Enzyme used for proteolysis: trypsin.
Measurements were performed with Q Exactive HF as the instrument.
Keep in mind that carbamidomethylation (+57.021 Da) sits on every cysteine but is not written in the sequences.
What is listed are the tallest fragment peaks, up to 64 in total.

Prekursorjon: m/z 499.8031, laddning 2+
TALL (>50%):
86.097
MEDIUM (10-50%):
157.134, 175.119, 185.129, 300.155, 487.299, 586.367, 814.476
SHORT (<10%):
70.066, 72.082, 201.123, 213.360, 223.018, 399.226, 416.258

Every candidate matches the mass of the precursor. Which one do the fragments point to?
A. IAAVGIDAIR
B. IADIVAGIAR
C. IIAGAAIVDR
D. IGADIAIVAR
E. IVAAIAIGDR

B - IADIVAGIAR. Tally of matched b and y ions: 3 for A, 7 for B, 1 for C, 1 for D and 1 for E.

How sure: confident, 99%
Matched peaks:
* 175.119 = y1
* 416.258 = y4
* 487.299 = y5
* 586.367 = y6
* 814.476 = y8
* 185.129 = b2
* 300.155 = b3
* 399.226 = y8-NH3(2+)
* 157.134 = a2
* 72.082 = V immonium
* 86.097 = L/I immonium